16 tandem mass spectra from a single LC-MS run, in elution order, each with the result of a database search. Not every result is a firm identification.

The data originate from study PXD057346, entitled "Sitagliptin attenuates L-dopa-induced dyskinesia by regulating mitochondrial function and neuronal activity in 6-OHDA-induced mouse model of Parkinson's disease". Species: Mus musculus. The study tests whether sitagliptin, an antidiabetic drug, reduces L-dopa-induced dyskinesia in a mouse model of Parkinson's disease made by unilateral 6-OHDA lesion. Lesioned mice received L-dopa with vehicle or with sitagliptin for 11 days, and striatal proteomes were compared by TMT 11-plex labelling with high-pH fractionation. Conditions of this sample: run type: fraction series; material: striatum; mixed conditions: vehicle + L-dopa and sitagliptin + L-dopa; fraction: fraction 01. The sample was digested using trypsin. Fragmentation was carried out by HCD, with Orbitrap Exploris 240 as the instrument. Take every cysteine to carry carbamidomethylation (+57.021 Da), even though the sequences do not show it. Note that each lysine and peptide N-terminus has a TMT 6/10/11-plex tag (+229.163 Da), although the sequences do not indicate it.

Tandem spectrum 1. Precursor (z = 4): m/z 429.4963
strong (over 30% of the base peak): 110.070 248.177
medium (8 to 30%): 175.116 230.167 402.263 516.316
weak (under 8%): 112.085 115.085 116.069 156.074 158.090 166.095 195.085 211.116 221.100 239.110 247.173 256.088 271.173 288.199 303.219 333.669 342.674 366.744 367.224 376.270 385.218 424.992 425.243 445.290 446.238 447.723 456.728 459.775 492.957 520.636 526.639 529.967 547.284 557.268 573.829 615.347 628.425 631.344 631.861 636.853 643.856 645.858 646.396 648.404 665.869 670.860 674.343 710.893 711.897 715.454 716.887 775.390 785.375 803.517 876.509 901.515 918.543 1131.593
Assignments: 110.07: immonium H | 112.09: immonium R-NH3 | 158.09: y1-NH3 | 175.12: y1 | 230.17: intact tag | 271.17: y2-NH3 | 288.20: y2 | 333.67: b4-H2O(2+) | 342.67: b4(2+) | 366.74: y4(2+) | 367.22: b1 | 402.26: y5(2+) | 424.99: prec-H2O(4+) | 425.24: prec-NH3(4+) | 445.29: int. SK | 447.72: b6-H2O(2+) | 456.73: b6(2+) | 459.78: y6(2+) | 516.32: y7(2+) | 573.83: y8(2+) | 615.35: y9-H2O(2+) | 628.43: y3-NH3 | 665.87: y10-H2O(2+) | 715.45: y4-NH3 | 803.52: y5 | 901.52: y6-NH3 | 918.54: y6
Candidates: {"HTTDLDASKIR": "99%"}
Modified residues: only the fixed ones
Chemical formula: C68[13C]8H129N19[15N]2O23
Monoisotopic mass: 1713.9779 Da
Intensity explained: 61%
Bonds covered: 8 of 10
Order not fixed by the main ion series: S8-K9

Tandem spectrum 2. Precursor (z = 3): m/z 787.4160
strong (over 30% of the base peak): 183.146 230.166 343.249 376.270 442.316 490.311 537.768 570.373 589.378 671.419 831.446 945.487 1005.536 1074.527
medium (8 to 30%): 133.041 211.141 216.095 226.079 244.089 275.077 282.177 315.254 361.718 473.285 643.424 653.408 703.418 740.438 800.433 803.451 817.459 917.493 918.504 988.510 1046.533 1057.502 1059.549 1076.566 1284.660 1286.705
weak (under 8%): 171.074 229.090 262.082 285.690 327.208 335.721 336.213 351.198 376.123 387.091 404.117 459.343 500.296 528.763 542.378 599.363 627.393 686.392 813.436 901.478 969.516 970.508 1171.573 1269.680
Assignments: 133.04: immonium C(cam) | 183.15: int. PL-CO | 211.14: int. PL | 216.10: int. TN | 226.08: int. NE-H2O | 229.09: int. NN | 230.17: intact tag | 244.09: int. NE | 262.08: int. TC | 275.08: int. CN | 282.18: int. PLA | 315.25: a1 | 343.25: b1 | 376.12: int. TCN | 376.27: y1 | 404.12: int. CNE | 442.32: b2 | 473.29: y2-NH3 | 490.31: y2 | 542.38: a3 | 570.37: b3 | 589.38: y3 | 643.42: a4 | 653.41: b4-H2O | 671.42: b4 | 686.39: y4-NH3 | 703.42: y4 | 800.43: y5-NH3 | 803.45: a5 | 813.44: b5-H2O | 817.46: y5 | 831.45: b5 | 901.48: y6-NH3 | 917.49: a6 | 918.50: y6 | 945.49: b6 | 988.51: y7-NH3 | 1005.54: y7 | 1046.53: a7 | 1057.50: b7-NH3 | 1059.55: y8-NH3 | 1074.53: b7 | 1076.57: y8 | 1171.57: b8 | 1269.68: y10-NH3 | 1284.66: b9 | 1286.71: y10
Candidates: {"IVQTCNEPLASTNNVNK": "99%"}
Modified residues: only the fixed ones
Chemical formula: C94[13C]8H172N26[15N]2O33S
Monoisotopic mass: 2359.2571 Da
Intensity explained: 89%
Bonds covered: 16 of 16
Order not fixed by the main ion series: none

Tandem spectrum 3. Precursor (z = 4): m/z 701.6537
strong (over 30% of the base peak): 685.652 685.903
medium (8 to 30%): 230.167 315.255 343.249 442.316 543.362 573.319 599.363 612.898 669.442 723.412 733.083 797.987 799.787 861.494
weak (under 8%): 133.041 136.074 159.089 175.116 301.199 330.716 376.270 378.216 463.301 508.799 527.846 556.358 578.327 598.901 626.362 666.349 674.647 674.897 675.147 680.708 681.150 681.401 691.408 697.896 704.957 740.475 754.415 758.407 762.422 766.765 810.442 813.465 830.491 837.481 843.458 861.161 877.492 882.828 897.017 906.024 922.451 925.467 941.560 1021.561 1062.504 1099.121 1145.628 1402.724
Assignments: 175.12: y1 | 230.17: intact tag | 315.26: a1 | 343.25: b1 | 442.32: b2 | 527.85: b6(2+) | 543.36: b3 | 556.36: b7(2+) | 612.90: b8(2+) | 669.44: b9(2+) | 685.65: prec-CH4SO(4+) | 685.90: prec-CH4SO(4+)+i | 704.96: b10(2+) | 740.48: b11(2+) | 754.42: y18(3+) | 797.99: b12(2+) | 830.49: y6-CH4SO | 897.02: b14-H2O(2+) | 906.02: b14(2+) | 1145.63: y9-CH4SO | 1402.72: y12-CH4SO
Candidates: {"IVTPGKGILAADESVGSM[+15.9949]AKR": "99%"}
Modified residues: oxidation on M18
Chemical formula: C114[13C]12H218N29[15N]3O36S
Monoisotopic mass: 2802.6246 Da
Intensity explained: 60%
Bonds covered: 12 of 20
Order not fixed by the main ion series: P4-K6, E13-S14, V15-K20
Likely co-fragmented peptide: QLQYCASVDSPYSK [z=3] - 376.27: y1 | 463.30: y2 | 599.36: b3 | 626.36: y3 | 723.41: y4 | 762.42: b4 | 810.44: y5 | 922.45: b5 | 925.47: y6

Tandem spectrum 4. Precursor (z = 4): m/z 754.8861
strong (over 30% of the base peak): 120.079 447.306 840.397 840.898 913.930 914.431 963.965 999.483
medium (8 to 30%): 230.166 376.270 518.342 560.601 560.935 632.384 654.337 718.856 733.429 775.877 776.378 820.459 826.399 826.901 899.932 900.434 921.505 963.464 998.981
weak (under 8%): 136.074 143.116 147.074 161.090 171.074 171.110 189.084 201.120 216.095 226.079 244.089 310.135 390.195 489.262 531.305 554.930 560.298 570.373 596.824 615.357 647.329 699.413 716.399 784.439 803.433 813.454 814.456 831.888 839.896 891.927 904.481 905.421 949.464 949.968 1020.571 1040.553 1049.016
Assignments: 120.08: immonium F | 143.12: int. VA-CO | 161.09: int. TS-CO | 171.07: int. TS-H2O | 171.11: int. VA | 189.08: int. TS | 201.12: int. VT | 216.10: int. TN | 226.08: int. EN-H2O | 230.17: intact tag | 244.09: int. EN | 376.27: y1 | 390.20: b1 | 447.31: y2 | 489.26: b2 | 518.34: y3 | 531.31: b6(2+) | 560.30: b3 | 596.82: b7(2+) | 615.36: y4-NH3 | 632.38: y4 | 647.33: b4 | 654.34: b8(2+) | 716.40: y5-NH3 | 718.86: b9(2+) | 733.43: y5 | 775.88: b10(2+) | 776.38: b10(2+)+i | 803.43: y6-NH3 | 820.46: y6 | 831.89: b11-NH3(2+) | 840.40: b11(2+) | 840.90: b11(2+)+i | 904.48: y7-NH3 | 905.42: b12-NH3(2+) | 913.93: b12(2+) | 914.43: b12(2+)+i | 921.51: y7 | 963.46: b13(2+) | 963.97: b13(2+)+i | 998.98: b14(2+) | 999.48: b14(2+)+i | 1020.57: y8
Candidates: {"CVASGKMDENEFVAVTSTNAAK": "99%"}
Modified residues: only the fixed ones
Chemical formula: C120[13C]12H217N30[15N]3O42S2
Monoisotopic mass: 3015.5614 Da
Intensity explained: 83%
Bonds covered: 20 of 21
Order not fixed by the main ion series: G5-K6

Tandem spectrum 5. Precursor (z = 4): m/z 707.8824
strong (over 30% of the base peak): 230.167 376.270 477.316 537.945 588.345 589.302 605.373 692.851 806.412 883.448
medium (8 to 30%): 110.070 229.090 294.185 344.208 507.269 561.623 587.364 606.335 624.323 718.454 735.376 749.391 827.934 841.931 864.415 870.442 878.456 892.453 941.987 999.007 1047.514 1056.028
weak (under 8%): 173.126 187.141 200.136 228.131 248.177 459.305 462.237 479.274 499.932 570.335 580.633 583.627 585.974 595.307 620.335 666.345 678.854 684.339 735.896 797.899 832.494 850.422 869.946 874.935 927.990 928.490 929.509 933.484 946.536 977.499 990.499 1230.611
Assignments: 110.07: immonium H | 200.14: int. LN-CO | 228.13: int. LN | 229.09: int. NN | 230.17: intact tag | 294.19: y3-H2O(2+) | 344.21: b1 | 376.27: y1 | 459.31: y2-H2O | 462.24: b9(3+) | 477.32: y2 | 479.27: a2 | 499.93: b10(3+) | 507.27: b2 | 537.95: b11(3+) | 561.62: b12(3+) | 587.36: y3-H2O | 588.35: y3-NH3 | 595.31: b13(3+) | 605.37: y3 | 606.34: b3 | 624.32: b8(2+) | 666.35: b15(3+) | 684.34: b9-NH3(2+) | 692.85: b9(2+) | 718.45: y4 | 735.38: b4 | 749.39: b10(2+) | 797.90: b11-NH3(2+) | 806.41: b11(2+) | 832.49: y5 | 841.93: b12(2+) | 864.42: b5 | 883.45: b13-H2O(2+) | 892.45: b13(2+) | 929.51: y6-NH3 | 941.99: b14(2+) | 946.54: y6 | 977.50: b6 | 990.50: b15-NH3(2+) | 999.01: b15(2+) | 1047.51: b16-NH3(2+) | 1056.03: b16(2+) | 1230.61: b8-NH3
Candidates: {"NYVEELNRHLNATVNNLQTK": "99%"}
Modified residues: only the fixed ones
Chemical formula: C117[13C]8H204N34[15N]2O38
Monoisotopic mass: 2827.5346 Da
Intensity explained: 83%
Bonds covered: 18 of 19
Order not fixed by the main ion series: N7-R8

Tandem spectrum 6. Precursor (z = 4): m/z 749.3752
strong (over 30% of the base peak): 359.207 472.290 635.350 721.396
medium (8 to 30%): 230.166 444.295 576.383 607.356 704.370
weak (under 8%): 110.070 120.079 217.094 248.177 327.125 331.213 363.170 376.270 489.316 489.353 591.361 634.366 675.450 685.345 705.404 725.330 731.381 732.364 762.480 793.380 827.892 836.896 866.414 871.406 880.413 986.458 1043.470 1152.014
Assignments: 110.07: immonium H | 120.08: immonium F | 230.17: intact tag | 363.17: b5(2+) | 376.27: y1 | 489.35: y2 | 576.38: y3 | 675.45: y4 | 685.35: b10(2+) | 725.33: b5 | 762.48: y5 | 793.38: b12(2+) | 827.89: b13-H2O(2+) | 836.90: b13(2+) | 871.41: b14-H2O(2+) | 880.41: b14(2+) | 1043.47: b17(2+) | 1152.01: b19-NH3(2+)
Candidates: {"GHEGDFLIRDSESSPNDFSVSLK": "90%"}
Modified residues: only the fixed ones
Chemical formula: C125[13C]8H206N32[15N]2O44
Monoisotopic mass: 2993.5136 Da
Intensity explained: 17%
Bonds covered: 11 of 22
Order not fixed by the main ion series: G1-D5, F6-D10, S11-E12, P15-D17

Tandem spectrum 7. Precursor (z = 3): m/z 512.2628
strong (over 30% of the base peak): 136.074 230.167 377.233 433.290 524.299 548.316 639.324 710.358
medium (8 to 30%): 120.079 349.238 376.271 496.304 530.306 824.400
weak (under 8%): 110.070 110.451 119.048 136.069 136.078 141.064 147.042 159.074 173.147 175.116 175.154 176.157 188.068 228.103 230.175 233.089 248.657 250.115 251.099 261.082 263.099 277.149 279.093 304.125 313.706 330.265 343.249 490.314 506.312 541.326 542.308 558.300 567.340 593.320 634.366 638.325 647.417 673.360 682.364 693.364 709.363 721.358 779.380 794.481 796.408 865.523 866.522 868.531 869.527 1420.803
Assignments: 120.08: immonium F | 136.07: immonium Y | 230.17: intact tag | 251.10: int. YD-CO | 263.10: int. FD | 279.09: int. YD | 349.24: a1 | 376.27: y1 | 377.23: b1 | 433.29: y2 | 496.30: a2 | 524.30: b2 | 530.31: y3-H2O | 548.32: y3 | 639.32: b3 | 682.36: a4 | 693.36: y4-H2O | 710.36: b4 | 796.41: a5 | 824.40: b5
Candidates: {"FFDANYDGK": "99%"}
Modified residues: only the fixed ones
Chemical formula: C66[13C]8H105N13[15N]2O20
Monoisotopic mass: 1533.7869 Da
Intensity explained: 80%
Bonds covered: 8 of 8
Order not fixed by the main ion series: none

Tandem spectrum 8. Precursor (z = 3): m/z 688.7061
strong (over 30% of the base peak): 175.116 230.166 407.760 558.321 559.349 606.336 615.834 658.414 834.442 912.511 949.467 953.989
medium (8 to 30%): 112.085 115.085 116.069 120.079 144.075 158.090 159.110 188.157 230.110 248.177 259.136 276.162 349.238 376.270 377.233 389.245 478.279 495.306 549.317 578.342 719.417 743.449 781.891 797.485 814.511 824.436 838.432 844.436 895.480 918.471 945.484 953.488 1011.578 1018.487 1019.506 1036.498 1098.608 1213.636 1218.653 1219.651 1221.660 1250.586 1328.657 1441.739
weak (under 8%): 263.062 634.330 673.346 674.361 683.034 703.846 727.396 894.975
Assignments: 112.09: immonium R-NH3 | 120.08: immonium F | 158.09: y1-NH3 | 175.12: y1 | 230.11: int. TQ | 230.17: intact tag | 259.14: y2-NH3 | 276.16: y2 | 349.24: a1 | 377.23: b1 | 389.25: y3 | 407.76: y7(2+) | 478.28: b2 | 549.32: y10-H2O(2+) | 558.32: y10(2+) | 559.35: y5 | 578.34: a3 | 606.34: b3 | 615.83: y11(2+) | 658.41: y6 | 673.35: y12(2+) | 683.03: prec-NH3(3+) | 703.85: b10(2+) | 719.42: b4 | 781.89: b12(2+) | 797.49: y7-NH3 | 814.51: y7 | 834.44: b5 | 838.43: b13(2+) | 844.44: y15(2+) | 894.98: b14(2+) | 895.48: b14(2+)+i | 912.51: y8-NH3 | 949.47: b6 | 1011.58: y9-NH3 | 1018.49: b7-H2O | 1036.50: b7 | 1098.61: y10-NH3 | 1213.64: y11-NH3 | 1250.59: b9 | 1328.66: y12-NH3 | 1441.74: y13-NH3
Candidates: {"FTQLDDSVDRVGLITR": "99%"}
Modified residues: only the fixed ones
Chemical formula: C87[13C]4H151N24[15N]O29
Monoisotopic mass: 2063.1214 Da
Intensity explained: 80%
Bonds covered: 14 of 15
Order not fixed by the main ion series: V8-D9

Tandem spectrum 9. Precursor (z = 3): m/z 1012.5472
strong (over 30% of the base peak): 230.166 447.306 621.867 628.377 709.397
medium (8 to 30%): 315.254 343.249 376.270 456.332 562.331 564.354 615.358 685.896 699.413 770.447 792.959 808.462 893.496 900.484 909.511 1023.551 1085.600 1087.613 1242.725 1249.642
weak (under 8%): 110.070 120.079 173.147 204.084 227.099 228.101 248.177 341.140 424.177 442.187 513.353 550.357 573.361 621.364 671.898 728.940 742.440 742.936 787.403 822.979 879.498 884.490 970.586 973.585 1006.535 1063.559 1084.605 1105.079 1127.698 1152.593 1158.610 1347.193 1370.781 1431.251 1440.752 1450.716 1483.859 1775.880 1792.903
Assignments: 120.08: immonium F | 230.17: intact tag | 315.25: a1 | 343.25: b1 | 376.27: y1 | 447.31: y2 | 456.33: b2 | 513.35: b3 | 562.33: y3 | 564.35: b7(2+) | 615.36: int. DAAK | 628.38: b4 | 699.41: b5 | 709.40: y4 | 770.45: b6 | 1127.70: b7 | 1347.19: y21(2+)
Candidates: {"LIGDAAKNQVAM[+15.9949]NPTNTIFDAK": "99%"}
Modified residues: oxidation on M12
Chemical formula: C125[13C]12H226N31[15N]3O40S
Monoisotopic mass: 3034.6730 Da
Intensity explained: 45%
Bonds covered: 11 of 21
Order not fixed by the main ion series: N8-I18

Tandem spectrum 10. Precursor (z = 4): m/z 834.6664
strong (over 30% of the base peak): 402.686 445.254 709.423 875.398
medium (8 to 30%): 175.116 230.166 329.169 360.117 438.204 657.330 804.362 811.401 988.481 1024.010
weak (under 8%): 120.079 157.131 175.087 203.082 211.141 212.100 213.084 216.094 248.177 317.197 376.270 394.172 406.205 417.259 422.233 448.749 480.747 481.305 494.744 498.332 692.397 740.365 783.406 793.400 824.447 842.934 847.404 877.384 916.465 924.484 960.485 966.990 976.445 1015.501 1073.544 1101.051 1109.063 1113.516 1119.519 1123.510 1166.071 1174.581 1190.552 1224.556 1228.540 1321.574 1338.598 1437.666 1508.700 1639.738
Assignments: 120.08: immonium F | 175.09: int. MA-CO | 175.12: y1 | 203.08: int. MA | 211.14: int. PL | 212.10: int. PN | 213.08: int. PD | 216.09: int. NT | 230.17: intact tag | 317.20: b1 | 360.12: int. PDM[+15.9949] | 417.26: a2 | 422.23: int. PNPL | 445.25: b2 | 481.31: y4-NH3 | 498.33: y4 | 657.33: b4 | 692.40: y6-NH3 | 709.42: y6 | 740.37: b5-CH4SO | 793.40: y11(2+) | 804.36: b5 | 811.40: b6-CH4SO | 824.45: y7 | 842.93: y12(2+) | 847.40: a6 | 875.40: b6 | 916.47: y13(2+) | 924.48: b7-CH4SO | 960.49: a7 | 966.99: y14(2+) | 988.48: b7 | 1015.50: y15-NH3(2+) | 1024.01: y15(2+) | 1073.54: y16(2+) | 1109.06: y17(2+) | 1113.52: y9 | 1119.52: b8 | 1166.07: y18-NH3(2+) | 1174.58: y18(2+) | 1190.55: b9 | 1228.54: y10
Candidates: {"SQPDM[+15.9949]AIMAVNTFVKDCEDPNPLIR": "99%"}
Modified residues: oxidation on M5
Chemical formula: C138[13C]8H237N35[15N]2O45S3
Monoisotopic mass: 3334.6766 Da
Intensity explained: 76%
Bonds covered: 19 of 24
Order not fixed by the main ion series: P3-D4, C17-E18, P20-N21, P22-I24

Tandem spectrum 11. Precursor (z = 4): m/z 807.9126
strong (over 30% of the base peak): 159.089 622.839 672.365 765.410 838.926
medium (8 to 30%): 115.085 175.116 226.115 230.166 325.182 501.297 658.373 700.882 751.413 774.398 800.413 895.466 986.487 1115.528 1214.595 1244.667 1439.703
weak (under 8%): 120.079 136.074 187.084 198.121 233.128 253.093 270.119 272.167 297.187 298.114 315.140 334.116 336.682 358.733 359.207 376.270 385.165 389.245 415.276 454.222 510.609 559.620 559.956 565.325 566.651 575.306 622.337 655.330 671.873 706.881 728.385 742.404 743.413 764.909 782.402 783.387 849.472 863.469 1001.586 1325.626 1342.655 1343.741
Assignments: 159.09: immonium W | 175.12: y1 | 198.12: int. PQ-CO | 226.12: int. PQ | 230.17: intact tag | 315.14: int. WQ | 325.18: int. PQV | 334.12: int. WM[+15.9949] | 336.68: y6(2+) | 358.73: b2(2+) | 359.21: b1 | 385.17: int. PGET | 389.25: y3 | 415.28: b3(2+) | 454.22: int. PQVE | 501.30: b5(2+) | 565.33: b6(2+) | 575.31: y5 | 622.84: b7(2+) | 655.33: y6-NH3 | 765.41: b9(2+) | 782.40: y7-H2O | 783.39: y7-NH3 | 800.41: y7 | 838.93: b10(2+) | 895.47: b11(2+) | 986.49: y8 | 1001.59: b5 | 1115.53: y9 | 1214.60: y10 | 1244.67: b7 | 1325.63: y11-NH3 | 1342.66: y11 | 1343.74: b8 | 1439.70: y12
Candidates: {"EKLGDQDVWM[+15.9949]LPQVEWQPGETLR": "99%"}
Modified residues: oxidation on M10
Chemical formula: C139[13C]8H228N34[15N]2O43S
Monoisotopic mass: 3227.6691 Da
Intensity explained: 68%
Bonds covered: 19 of 22
Order not fixed by the main ion series: G4-D5, G19-E20, T21-L22

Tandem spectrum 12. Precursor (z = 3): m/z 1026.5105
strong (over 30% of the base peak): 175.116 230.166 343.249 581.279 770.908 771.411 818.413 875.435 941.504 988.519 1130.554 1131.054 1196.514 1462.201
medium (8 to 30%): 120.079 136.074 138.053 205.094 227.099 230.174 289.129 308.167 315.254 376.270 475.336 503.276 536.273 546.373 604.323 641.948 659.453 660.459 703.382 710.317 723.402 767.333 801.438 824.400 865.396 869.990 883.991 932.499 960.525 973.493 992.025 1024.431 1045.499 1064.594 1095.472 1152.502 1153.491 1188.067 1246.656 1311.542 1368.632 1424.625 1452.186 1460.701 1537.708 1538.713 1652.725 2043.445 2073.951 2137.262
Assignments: 120.08: immonium F | 175.12: y1 | 205.09: int. FG | 230.17: intact tag | 289.13: y2-NH3 | 315.25: a1 | 343.25: b1 | 503.28: b2 | 581.28: y5 | 604.32: b3 | 710.32: y6 | 770.91: b12(2+) | 771.41: b12(2+)+i | 818.41: b5 | 875.44: b6 | 883.99: b14(2+) | 932.50: b15-H2O(2+) | 941.50: b15(2+) | 960.53: a7 | 988.52: b7 | 992.03: b16(2+) | 1024.43: y9 | 1045.50: y19(2+) | 1095.47: y10 | 1130.55: y21(2+) | 1131.05: y21(2+)+i | 1188.07: y22(2+) | 1196.51: y11 | 1311.54: y12 | 1424.63: y13 | 1537.71: y14 | 1538.71: y14+i | 1652.73: y15
Candidates: {"ICTVDGIPARLDILDTAGQEEFGAMR": "99%"}
Modified residues: only the fixed ones
Chemical formula: C129[13C]4H218N35[15N]O43S2
Monoisotopic mass: 3076.5524 Da
Intensity explained: 70%
Bonds covered: 17 of 25
Order not fixed by the main ion series: P8-L11, G18-E20, F22-M25

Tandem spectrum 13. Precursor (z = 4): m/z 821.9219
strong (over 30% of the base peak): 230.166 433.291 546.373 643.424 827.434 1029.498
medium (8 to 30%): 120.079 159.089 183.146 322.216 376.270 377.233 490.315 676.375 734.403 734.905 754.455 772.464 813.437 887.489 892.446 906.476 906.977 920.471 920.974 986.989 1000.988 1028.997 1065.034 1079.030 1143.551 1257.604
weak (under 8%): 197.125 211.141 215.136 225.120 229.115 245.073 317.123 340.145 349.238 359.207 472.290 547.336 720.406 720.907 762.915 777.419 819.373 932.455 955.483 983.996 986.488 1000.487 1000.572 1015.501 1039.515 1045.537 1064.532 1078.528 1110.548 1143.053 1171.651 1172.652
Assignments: 120.08: immonium F | 159.09: immonium W | 183.15: int. PL-CO | 211.14: int. PL | 229.12: int. VE | 230.17: intact tag | 245.07: int. DE | 317.12: int. CGV | 322.22: y4(2+) | 349.24: a1 | 376.27: y1 | 377.23: b1 | 433.29: y2 | 490.32: b2 | 546.37: y3 | 547.34: b3 | 643.42: y4 | 676.38: b4 | 734.40: b9(2+) | 734.91: b9(2+)+i | 754.46: y5-H2O | 762.92: b10(2+) | 772.46: y5 | 777.42: b5 | 827.43: b11(2+) | 887.49: y6 | 892.45: b6 | 920.47: b12(2+) | 920.97: b12(2+)+i | 932.46: y21(3+) | 1000.49: b13(2+) | 1000.57: y7 | 1000.99: b13(2+)+i | 1029.00: b14(2+) | 1029.50: b14(2+)+i | 1039.52: b7 | 1078.53: b15(2+) | 1079.03: b15(2+)+i | 1110.55: b8 | 1143.05: b16(2+) | 1143.55: b16(2+)+i
Candidates: {"FLGETDFAKGEWCGVELDEPLGK": "99%"}
Modified residues: only the fixed ones
Chemical formula: C141[13C]12H233N30[15N]3O44S
Monoisotopic mass: 3283.7044 Da
Intensity explained: 84%
Bonds covered: 22 of 22
Order not fixed by the main ion series: none

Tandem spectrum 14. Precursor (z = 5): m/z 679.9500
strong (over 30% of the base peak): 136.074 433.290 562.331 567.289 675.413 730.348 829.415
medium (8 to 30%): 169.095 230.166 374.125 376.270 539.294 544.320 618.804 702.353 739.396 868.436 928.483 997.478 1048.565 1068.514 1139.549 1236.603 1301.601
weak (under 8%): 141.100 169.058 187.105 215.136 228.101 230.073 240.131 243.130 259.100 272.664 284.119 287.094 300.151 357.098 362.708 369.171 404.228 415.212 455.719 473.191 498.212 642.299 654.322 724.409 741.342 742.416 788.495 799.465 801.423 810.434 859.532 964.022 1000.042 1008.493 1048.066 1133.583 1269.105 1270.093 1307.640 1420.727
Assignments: 136.07: immonium Y | 141.10: int. PA-CO | 169.10: int. PA | 187.11: int. VS | 215.14: int. LE-CO | 230.07: int. ND | 230.17: intact tag | 240.13: int. PAA | 243.13: int. LE | 259.10: int. SGN | 272.66: y3-H2O(2+) | 284.12: int. DPA | 287.09: int. GND | 300.15: int. LDA | 369.17: int. PAAE | 374.13: int. SGND | 376.27: y1 | 404.23: b2 | 433.29: y2 | 498.21: int. PAAEE | 539.29: a3 | 544.32: y3-H2O | 562.33: y3 | 567.29: b3 | 675.41: y4 | 702.35: a4 | 730.35: b4 | 788.50: y5 | 799.47: y13(2+) | 801.42: a5 | 829.42: b5 | 859.53: y6 | 928.48: b6 | 964.02: y16(2+) | 1048.07: y18(2+) | 1048.57: y18(2+)+i | 1269.11: b22(2+) | 1301.60: b10
Candidates: {"SSYYVVSGNDPAAEEPSRAVLDALLEGK": "99%"}
Modified residues: only the fixed ones
Chemical formula: C144[13C]8H241N35[15N]2O50
Monoisotopic mass: 3394.7662 Da
Intensity explained: 80%
Bonds covered: 14 of 27
Order not fixed by the main ion series: S1-S2, S7-D10, P11-A12, A13-E15, P16-D22

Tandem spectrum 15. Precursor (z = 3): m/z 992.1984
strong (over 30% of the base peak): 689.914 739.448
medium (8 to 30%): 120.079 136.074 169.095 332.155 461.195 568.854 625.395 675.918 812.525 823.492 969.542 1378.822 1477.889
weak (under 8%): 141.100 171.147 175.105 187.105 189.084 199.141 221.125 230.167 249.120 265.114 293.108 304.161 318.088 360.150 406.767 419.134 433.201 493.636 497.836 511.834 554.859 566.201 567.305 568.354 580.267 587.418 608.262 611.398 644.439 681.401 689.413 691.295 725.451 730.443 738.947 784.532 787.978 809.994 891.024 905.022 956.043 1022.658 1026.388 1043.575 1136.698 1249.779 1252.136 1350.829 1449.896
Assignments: 120.08: immonium F | 136.07: immonium Y | 141.10: int. PA-CO | 169.10: int. PA | 171.15: int. VV-CO | 175.11: y2 | 189.08: int. TS | 199.14: int. VV | 221.13: int. FT-CO | 230.17: intact tag | 249.12: int. FT | 265.11: int. YE-CO | 293.11: int. YE | 318.09: int. SDD | 332.16: int. PAY | 406.77: b4(2+) | 419.13: int. TSDD | 461.20: int. PAYE | 511.83: b6(2+) | 567.31: int. PLNLE | 568.85: b7(2+) | 587.42: b1 | 608.26: int. PAYEF | 625.40: b8(2+) | 644.44: b2 | 681.40: b9-NH3(2+) | 689.91: b9(2+) | 730.44: b10-H2O(2+) | 739.45: b10(2+) | 784.53: a4 | 787.98: b11(2+) | 812.53: b4 | 823.49: b12(2+) | 905.02: b13(2+) | 969.54: b14(2+) | 1022.66: b6 | 1136.70: b7 | 1249.78: b8 | 1252.14: b19(2+) | 1350.83: a9 | 1378.82: b9 | 1449.90: a10 | 1477.89: b10
Candidates: {"KGPAPLNLEVPAYEFTSDDVVVVG": "99%"}
Modified residues: only the fixed ones
Chemical formula: C131[13C]8H218N28[15N]2O41
Monoisotopic mass: 2973.6105 Da
Intensity explained: 88%
Bonds covered: 14 of 23
Order not fixed by the main ion series: P3-A4, P5-L6, F15-D19, V23-G24

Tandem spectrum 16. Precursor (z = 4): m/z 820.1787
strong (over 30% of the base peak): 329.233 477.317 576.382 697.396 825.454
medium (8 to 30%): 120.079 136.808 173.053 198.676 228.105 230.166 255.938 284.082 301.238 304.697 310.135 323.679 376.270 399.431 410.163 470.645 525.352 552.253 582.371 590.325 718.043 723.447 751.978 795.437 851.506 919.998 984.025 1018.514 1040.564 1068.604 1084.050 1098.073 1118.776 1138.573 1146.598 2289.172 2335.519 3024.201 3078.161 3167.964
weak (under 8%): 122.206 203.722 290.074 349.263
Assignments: 120.08: immonium F | 173.05: int. GD | 230.17: intact tag | 301.24: a1 | 310.14: int. PPD | 329.23: b1 | 376.27: y1 | 477.32: y2 | 525.35: b3 | 576.38: y3 | 582.37: b4 | 697.40: b5 | 723.45: y4 | 825.45: b6 | 851.51: y5 | 1018.51: b16(2+) | 1084.05: b17(2+)
Candidates: {"VPVGDQPPDIEFQIRDMLM[+15.9949]QFVTK": "80%", "VPVGDQPPDIEFQIRDM[+15.9949]LMQFVTK": "10%"}
These differ only in where the modification sits.